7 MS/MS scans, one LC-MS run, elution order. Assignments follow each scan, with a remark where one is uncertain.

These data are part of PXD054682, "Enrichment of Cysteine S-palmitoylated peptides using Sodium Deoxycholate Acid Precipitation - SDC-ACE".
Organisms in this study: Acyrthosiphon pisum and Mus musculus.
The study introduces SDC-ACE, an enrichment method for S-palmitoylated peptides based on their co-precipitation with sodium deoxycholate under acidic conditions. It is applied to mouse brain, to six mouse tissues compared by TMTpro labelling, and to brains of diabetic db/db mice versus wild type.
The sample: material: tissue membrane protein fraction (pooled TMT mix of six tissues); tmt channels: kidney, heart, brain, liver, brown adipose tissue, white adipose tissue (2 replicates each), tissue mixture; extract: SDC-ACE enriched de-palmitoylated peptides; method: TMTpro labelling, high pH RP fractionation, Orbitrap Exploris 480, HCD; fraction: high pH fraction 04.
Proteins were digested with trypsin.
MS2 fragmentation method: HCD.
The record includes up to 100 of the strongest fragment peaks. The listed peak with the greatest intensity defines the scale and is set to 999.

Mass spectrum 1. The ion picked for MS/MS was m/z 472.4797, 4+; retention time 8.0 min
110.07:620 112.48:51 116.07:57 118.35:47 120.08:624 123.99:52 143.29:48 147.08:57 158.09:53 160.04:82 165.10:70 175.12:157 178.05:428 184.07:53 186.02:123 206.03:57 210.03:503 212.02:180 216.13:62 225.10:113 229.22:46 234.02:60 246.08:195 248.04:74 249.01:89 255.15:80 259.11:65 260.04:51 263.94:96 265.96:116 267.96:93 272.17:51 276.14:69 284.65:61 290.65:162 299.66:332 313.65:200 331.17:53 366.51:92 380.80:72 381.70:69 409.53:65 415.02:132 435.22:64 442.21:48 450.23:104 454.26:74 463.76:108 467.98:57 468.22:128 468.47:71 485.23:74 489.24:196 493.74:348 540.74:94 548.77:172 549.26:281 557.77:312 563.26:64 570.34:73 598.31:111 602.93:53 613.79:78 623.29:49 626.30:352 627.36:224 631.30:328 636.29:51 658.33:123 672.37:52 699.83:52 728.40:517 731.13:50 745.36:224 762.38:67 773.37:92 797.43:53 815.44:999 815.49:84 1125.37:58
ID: SSRASHFQSHSSERQR
Chance of being right: 99%
Annotation:
- 175.12: y1
- 762.38: y6
- 381.70: y6++
- 450.23: y7++
- 493.74: y8++
- 557.77: y9++
- 631.30: y10++
- 699.83: y11++
- 331.17: b3
- 489.24: b5
- 626.30: b6
- 313.65: b6++
- 773.37: b7
- 563.26: b10++
- 158.09: y1-NH3
- 658.33: y5-NH3
- 745.36: y6-NH3
- 485.23: y8-NH3++
- 548.77: y9-H2O++
- 549.26: y9-NH3++
- 442.21: b8-H2O++
- 147.08: a2
- 598.31: a6
- 467.98: precursor-H2O++++
- 468.22: precursor-NH3++++
- 225.10: int SH
- 276.14: int FQ
- 110.07: immonium H
- 120.08: immonium F
- 468.47: precursor-NH3++++ iso1

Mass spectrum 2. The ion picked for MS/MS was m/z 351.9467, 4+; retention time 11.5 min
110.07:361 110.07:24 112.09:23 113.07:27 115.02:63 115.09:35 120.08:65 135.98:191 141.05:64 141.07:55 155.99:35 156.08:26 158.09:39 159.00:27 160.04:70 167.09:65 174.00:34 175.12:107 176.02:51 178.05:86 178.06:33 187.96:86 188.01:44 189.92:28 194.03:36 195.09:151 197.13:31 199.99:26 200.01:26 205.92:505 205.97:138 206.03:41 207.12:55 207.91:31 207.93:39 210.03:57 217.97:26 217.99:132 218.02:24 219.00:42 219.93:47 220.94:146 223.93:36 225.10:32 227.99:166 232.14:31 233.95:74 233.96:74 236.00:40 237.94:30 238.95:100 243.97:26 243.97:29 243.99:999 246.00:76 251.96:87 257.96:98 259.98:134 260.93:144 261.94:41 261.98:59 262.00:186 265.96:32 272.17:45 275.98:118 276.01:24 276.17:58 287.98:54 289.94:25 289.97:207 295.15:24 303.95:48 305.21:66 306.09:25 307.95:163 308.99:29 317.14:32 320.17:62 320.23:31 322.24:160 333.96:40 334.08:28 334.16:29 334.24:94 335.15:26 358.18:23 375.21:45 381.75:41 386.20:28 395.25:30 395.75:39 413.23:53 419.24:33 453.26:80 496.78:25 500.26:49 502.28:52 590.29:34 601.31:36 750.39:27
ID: RGSGK[TMTpro]DSHTR
Chance of being right: 80%
Close rivals: anything else 20%
Annotation:
- 175.12: y1
- 276.17: y2
- 413.23: y3
- 207.12: y3++
- 500.26: y4
- 358.18: b4
- 395.75: b5++
- 453.26: b6++
- 496.78: b7++
- 158.09: y1-NH3
- 110.07: immonium H
- 112.09: immonium R-NH3
- 305.21: tag ion

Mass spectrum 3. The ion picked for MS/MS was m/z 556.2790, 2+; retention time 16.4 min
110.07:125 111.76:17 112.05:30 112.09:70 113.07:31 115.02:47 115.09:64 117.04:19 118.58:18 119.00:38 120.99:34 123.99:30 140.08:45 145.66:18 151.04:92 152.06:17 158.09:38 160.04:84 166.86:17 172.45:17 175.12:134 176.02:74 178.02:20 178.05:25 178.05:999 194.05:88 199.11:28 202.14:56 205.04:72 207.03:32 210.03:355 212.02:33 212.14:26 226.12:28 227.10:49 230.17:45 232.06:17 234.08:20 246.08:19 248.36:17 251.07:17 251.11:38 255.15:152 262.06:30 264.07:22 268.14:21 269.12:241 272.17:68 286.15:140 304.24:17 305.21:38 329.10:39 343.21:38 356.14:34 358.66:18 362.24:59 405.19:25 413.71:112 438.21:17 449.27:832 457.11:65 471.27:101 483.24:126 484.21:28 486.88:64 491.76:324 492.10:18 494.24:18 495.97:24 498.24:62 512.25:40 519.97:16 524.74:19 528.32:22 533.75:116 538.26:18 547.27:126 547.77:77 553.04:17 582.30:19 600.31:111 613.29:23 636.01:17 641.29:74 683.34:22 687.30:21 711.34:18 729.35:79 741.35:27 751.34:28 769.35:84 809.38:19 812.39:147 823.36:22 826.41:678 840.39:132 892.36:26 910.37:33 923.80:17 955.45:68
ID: ERPEEQAPR
Chance of being right: 99%
Annotation:
- 175.12: y1
- 272.17: y2
- 343.21: y3
- 471.27: y4
- 600.31: y5
- 729.35: y6
- 826.41: y7
- 413.71: y7++
- 491.76: y8++
- 286.15: b2
- 512.25: b4
- 641.29: b5
- 769.35: b6
- 840.39: b7
- 158.09: y1-NH3
- 255.15: y2-NH3
- 582.30: y5-H2O
- 711.34: y6-H2O
- 809.38: y7-NH3
- 405.19: y7-NH3++
- 483.24: y8-NH3++
- 268.14: b2-H2O
- 269.12: b2-NH3
- 494.24: b4-H2O
- 751.34: b6-H2O
- 823.36: b7-NH3
- 613.29: a5
- 741.35: a6
- 812.39: a7
- 547.27: precursor-H2O++
- 547.77: precursor-NH3++
- 356.14: int PEE
- 484.21: int PEEQ
- 112.09: immonium R-NH3

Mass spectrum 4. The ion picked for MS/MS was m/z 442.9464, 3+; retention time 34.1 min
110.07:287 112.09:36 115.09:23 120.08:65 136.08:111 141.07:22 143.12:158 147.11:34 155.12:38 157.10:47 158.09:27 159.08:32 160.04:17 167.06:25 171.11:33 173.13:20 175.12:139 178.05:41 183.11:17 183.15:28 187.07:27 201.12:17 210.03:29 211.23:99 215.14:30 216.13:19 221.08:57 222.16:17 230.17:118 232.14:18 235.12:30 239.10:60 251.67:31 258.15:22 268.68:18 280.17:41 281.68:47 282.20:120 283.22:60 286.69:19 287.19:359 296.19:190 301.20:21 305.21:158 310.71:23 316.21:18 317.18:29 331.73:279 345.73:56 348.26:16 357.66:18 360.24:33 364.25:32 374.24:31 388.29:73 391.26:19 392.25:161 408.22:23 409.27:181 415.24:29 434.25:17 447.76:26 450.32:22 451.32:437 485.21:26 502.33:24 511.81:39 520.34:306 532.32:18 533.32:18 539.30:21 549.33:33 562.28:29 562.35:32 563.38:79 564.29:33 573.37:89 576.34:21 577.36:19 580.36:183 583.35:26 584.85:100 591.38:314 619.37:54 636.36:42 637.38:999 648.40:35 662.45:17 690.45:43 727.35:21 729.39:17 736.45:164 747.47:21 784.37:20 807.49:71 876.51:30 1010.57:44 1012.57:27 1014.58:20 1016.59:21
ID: SK[TMTpro]AVGEK[TMTpro]
Chance of being right: 95%
Annotation:
- 451.32: y1
- 580.36: y2
- 637.38: y3
- 736.45: y4
- 807.49: y5
- 520.34: b2
- 591.38: b3
- 296.19: b3++
- 690.45: b4
- 345.73: b4++
- 747.47: b5
- 374.24: b5++
- 876.51: b6
- 562.35: y2-H2O
- 281.68: y2-H2O++
- 619.37: y3-H2O
- 502.33: b2-H2O
- 251.67: b2-H2O++
- 573.37: b3-H2O
- 287.19: b3-H2O++
- 563.38: a3
- 662.45: a4
- 143.12: int AV-CO
- 157.10: int VG
- 159.08: int GE-CO
- 171.11: int AV
- 187.07: int GE
- 305.21: tag ion

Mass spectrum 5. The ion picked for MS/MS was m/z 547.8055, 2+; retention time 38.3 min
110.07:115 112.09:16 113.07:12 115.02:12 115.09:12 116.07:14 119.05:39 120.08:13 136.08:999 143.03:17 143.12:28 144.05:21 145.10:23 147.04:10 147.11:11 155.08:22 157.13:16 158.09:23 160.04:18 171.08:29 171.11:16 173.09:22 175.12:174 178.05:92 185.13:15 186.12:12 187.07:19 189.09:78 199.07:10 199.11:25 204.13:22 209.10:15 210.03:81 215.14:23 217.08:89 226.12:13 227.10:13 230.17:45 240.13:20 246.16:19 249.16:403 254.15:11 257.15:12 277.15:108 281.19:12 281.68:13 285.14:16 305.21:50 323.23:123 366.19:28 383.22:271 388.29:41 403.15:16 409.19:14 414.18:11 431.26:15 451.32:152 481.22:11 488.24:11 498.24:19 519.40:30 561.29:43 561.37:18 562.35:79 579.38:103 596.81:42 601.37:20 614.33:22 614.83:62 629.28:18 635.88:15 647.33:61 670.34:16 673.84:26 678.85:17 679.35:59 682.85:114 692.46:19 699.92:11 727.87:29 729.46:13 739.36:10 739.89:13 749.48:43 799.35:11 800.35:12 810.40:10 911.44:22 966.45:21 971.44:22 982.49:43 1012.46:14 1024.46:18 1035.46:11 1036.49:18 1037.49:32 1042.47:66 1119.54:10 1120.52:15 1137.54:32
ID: SEEGLQK[TMTpro]
Chance of being right: 75%
Close rivals: anything else 25%
Annotation:
- 451.32: y1
- 579.38: y2
- 692.46: y3
- 749.48: y4
- 217.08: b2
- 403.15: b4
- 561.37: y2-H2O
- 562.35: y2-NH3
- 199.07: b2-H2O
- 189.09: a2
- 305.21: tag ion

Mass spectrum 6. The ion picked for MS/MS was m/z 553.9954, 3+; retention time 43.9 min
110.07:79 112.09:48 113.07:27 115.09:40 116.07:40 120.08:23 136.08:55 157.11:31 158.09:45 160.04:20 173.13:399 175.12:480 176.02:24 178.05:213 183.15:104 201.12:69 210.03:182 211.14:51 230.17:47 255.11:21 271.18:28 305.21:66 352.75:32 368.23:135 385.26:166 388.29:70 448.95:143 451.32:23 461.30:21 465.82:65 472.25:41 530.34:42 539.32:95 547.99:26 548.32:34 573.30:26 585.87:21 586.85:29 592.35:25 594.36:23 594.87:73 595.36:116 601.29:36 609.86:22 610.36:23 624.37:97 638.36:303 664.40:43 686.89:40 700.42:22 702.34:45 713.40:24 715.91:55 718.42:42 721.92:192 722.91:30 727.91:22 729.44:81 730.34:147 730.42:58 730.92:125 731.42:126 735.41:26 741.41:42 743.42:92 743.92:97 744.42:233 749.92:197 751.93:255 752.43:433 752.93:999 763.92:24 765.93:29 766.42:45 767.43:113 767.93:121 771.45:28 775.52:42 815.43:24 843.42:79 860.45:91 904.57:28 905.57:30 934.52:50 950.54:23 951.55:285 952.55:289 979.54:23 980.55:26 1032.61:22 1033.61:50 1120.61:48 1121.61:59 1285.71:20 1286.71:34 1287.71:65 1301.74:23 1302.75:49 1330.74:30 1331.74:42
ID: TVDREELK[TMTpro]PIR
Chance of being right: 99%
Annotation:
- 175.12: y1
- 385.26: y3
- 465.82: y5++
- 530.34: y6++
- 594.87: y7++
- 448.95: y8+++
- 201.12: b2
- 472.25: b4
- 601.29: b5
- 730.34: b6
- 843.42: b7
- 638.36: b8++
- 686.89: b9++
- 157.11: y1-H2O
- 158.09: y1-NH3
- 271.18: y2-NH3
- 368.23: y3-NH3
- 585.87: y7-H2O++
- 664.40: y8-NH3++
- 721.92: y9-NH3++
- 771.45: y10-NH3++
- 173.13: a2
- 573.30: a5
- 702.34: a6
- 815.43: a7
- 547.99: precursor-H2O+++
- 548.32: precursor-NH3+++
- 112.09: immonium R-NH3
- 305.21: tag ion

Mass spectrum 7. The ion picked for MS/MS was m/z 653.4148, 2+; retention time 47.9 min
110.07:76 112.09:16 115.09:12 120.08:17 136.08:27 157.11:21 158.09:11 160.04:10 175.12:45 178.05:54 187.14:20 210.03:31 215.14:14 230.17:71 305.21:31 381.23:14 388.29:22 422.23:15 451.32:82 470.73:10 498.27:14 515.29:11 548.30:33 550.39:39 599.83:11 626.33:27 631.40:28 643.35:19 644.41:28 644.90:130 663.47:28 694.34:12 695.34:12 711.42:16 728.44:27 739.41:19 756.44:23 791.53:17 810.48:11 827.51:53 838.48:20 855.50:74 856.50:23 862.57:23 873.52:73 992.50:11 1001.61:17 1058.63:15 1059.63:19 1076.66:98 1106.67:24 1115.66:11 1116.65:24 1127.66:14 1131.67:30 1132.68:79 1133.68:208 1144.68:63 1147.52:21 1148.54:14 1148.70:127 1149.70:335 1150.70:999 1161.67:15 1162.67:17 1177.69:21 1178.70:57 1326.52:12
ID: RSTVAQLVK[TMTpro]
Chance of being right: 70%
Close rivals: RSTVAQIVK[TMTpro] 20%
Annotation for the leading candidate:
- 451.32: y1
- 550.39: y2
- 663.47: y3
- 791.53: y4
- 862.57: y5
- 515.29: b5
- 643.35: b6
- 756.44: b7
- 855.50: b8
- 498.27: b5-NH3
- 626.33: b6-NH3
- 739.41: b7-NH3
- 838.48: b8-NH3
- 728.44: a7
- 827.51: a8
- 644.41: precursor-H2O++
- 644.90: precursor-NH3++
- 112.09: immonium R-NH3
- 305.21: tag ion